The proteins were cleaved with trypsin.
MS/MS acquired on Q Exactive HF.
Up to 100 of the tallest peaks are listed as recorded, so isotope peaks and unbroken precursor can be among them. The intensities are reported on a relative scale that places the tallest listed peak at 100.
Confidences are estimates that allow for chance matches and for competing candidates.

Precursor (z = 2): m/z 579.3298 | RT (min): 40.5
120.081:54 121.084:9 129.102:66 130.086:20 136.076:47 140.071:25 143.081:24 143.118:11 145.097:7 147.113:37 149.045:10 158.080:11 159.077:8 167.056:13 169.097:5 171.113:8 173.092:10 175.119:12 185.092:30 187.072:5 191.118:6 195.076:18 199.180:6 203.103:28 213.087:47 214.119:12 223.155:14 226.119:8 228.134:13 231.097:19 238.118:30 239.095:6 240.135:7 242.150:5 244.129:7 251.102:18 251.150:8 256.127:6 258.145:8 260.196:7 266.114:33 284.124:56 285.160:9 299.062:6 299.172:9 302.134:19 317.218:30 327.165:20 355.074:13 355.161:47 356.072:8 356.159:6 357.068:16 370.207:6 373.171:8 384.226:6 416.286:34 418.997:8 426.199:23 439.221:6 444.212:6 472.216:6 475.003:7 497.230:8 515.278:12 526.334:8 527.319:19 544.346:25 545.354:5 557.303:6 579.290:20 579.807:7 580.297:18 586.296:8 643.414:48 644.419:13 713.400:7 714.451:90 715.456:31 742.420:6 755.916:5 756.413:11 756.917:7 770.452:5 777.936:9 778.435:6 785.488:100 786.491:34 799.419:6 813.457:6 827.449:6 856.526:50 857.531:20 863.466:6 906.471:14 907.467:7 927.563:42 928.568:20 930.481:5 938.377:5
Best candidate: ETAAAAVQVGLK (very strong)
PTMs: none
Elemental formula: C50H88N14O17
Share of listed intensity explained: 61%
Cleavages seen: 10 of 11
Neutral mass: 1156.645 Da
Fragment ions: 785.488 is y8 | 714.451 is y7 | 129.102 is y1-H2O | 284.124 is b3-H2O | 856.526 is y9 | 643.414 is y6 | 213.087 is b2-H2O | 355.161 is b4-H2O | 927.563 is y10 | 147.113 is y1 | 786.491 is y8+i | 416.286 is y4 | 715.456 is y7+i | 317.218 is y3 | 203.103 is a2 | 544.346 is y5 | 143.081 is int AA | 426.199 is b5-H2O | 130.086 is y1-NH3 | 857.531 is y9+i | 928.568 is y10+i | 302.134 is b3 | 231.097 is b2 | 527.319 is y5-NH3 | 228.134 is int VQ | 644.419 is y6+i | 214.119 is int AAA | 143.118 is int AV-CO | 173.092 is int TA | 299.172 is int AVQ | 373.171 is b4 | 171.113 is int AV | 226.119 is int TAA-H2O | 497.230 is b6-H2O | 260.196 is y2 | 145.097 is int TA-CO | 244.129 is int TAA | 370.207 is int AAVQ | 384.226 is int VQVG | 444.212 is b5 | 545.354 is y5+i | 242.150 is int AAV